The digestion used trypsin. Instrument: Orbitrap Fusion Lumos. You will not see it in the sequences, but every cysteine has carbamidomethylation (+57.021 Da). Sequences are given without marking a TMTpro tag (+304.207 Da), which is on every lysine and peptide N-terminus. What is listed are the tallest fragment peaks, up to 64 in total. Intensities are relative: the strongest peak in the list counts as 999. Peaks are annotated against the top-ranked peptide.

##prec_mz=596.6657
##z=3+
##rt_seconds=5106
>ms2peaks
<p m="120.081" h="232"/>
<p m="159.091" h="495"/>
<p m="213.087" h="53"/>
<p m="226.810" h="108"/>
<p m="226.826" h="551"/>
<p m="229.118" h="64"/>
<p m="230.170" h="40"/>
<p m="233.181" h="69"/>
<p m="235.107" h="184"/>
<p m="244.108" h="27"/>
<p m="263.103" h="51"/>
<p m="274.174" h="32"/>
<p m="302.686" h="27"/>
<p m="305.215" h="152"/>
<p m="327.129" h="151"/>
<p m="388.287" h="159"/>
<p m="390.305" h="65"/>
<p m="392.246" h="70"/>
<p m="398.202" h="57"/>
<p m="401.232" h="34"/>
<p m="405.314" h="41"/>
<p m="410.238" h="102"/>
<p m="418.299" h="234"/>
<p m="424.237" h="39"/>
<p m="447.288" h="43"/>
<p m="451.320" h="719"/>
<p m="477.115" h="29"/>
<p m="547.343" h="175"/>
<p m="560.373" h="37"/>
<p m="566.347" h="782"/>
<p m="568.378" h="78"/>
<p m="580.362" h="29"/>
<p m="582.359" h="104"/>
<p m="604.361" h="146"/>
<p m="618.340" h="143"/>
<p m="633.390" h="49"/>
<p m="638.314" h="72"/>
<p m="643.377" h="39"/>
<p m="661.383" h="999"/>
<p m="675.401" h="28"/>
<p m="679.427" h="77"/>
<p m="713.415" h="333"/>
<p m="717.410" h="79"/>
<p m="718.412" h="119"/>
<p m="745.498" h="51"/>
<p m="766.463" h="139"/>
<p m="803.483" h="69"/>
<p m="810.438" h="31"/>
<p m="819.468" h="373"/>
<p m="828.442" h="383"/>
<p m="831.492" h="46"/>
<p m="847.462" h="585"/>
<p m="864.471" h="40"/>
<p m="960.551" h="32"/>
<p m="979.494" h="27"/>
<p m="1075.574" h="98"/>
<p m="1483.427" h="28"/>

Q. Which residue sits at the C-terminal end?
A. That is lysine (K).

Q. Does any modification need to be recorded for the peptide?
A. Yes, the peptide is modified: deamidation on Q2.

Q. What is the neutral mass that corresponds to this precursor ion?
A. 1786.975 Da. Working: subtract the proton mass 1.00728 from the m/z, then multiply by 3.

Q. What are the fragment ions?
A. y1 +K (451.320) | y2 +D (566.347) | y3 +F (713.415) | y4 +D (828.442) | b1 +I (418.299) | b2 +Q[Deamidated] (547.343) | b3 +G (604.361) | b4 +G (661.383) | b5 +W (847.462) | b6 +L (960.551) | b7 +D (1075.574) | y4-H2O (810.438) | b4-H2O (643.377) | a1 (390.305) | a4 (633.390) | a5 (819.468) | int. LD (229.118) | int. DF-CO (235.107) | int. GW (244.108) | int. DF (263.103) | immonium F (120.081) | immonium W (159.091) | whole tag (305.215)

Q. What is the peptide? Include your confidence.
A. IQ[Deamidated]GGWLDFDK - near certain

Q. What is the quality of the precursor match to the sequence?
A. Expected m/z 596.6656; deviation +0.1 ppm.

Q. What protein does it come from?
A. Large ribosomal subunit protein uL1 (rplA, Q6MJ04), residues 102 to 111.